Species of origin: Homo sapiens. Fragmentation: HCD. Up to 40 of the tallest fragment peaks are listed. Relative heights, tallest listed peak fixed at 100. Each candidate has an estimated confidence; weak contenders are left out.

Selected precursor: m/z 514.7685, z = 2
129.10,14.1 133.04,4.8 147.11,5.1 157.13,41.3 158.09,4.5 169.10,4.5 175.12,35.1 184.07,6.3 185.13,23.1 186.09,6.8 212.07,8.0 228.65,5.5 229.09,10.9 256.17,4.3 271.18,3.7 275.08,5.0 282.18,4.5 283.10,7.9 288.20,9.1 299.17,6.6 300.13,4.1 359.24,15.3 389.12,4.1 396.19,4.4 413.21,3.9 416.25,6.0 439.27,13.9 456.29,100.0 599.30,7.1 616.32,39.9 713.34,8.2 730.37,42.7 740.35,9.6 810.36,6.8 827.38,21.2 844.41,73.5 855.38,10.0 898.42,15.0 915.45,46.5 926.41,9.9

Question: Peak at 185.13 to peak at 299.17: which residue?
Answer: Subtraction gives 114.04, which matches the residue mass of asparagine (N) (114.04).

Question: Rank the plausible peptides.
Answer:
1) LANNC[+57.0215]PALR	99%

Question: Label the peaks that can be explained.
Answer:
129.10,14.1 [n/a] 133.04,4.8 [imm C(cam)] 147.11,5.1 [n/a] 157.13,41.3 [a2] 158.09,4.5 [y1-NH3] 169.10,4.5 [PA internal] 175.12,35.1 [y1] 184.07,6.3 [n/a] 185.13,23.1 [b2] 186.09,6.8 [AN internal] 212.07,8.0 [n/a] 228.65,5.5 [y4^2] 229.09,10.9 [NN internal] 256.17,4.3 [n/a] 271.18,3.7 [a3] 275.08,5.0 [NC[+57.0215] internal] 282.18,4.5 [PAL internal] 283.10,7.9 [n/a] 288.20,9.1 [y2] 299.17,6.6 [b3] 300.13,4.1 [ANN internal] 359.24,15.3 [y3] 389.12,4.1 [NNC[+57.0215] internal] 396.19,4.4 [b4-NH3] 413.21,3.9 [b4] 416.25,6.0 [n/a] 439.27,13.9 [y4-NH3] 456.29,100.0 [y4] 599.30,7.1 [y5-NH3] 616.32,39.9 [y5] 713.34,8.2 [y6-NH3] 730.37,42.7 [y6] 740.35,9.6 [n/a] 810.36,6.8 [n/a] 827.38,21.2 [y7-NH3] 844.41,73.5 [y7] 855.38,10.0 [n/a] 898.42,15.0 [y8-NH3] 915.45,46.5 [y8] 926.41,9.9 [n/a]

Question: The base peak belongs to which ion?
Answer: That's y4 at m/z 456.29, in other words the last 4 residues (PALR), charge 1+.

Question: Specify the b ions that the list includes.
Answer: b2, b3 and b4.

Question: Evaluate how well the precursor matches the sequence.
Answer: Computed m/z 514.7689, giving -0.8 ppm error.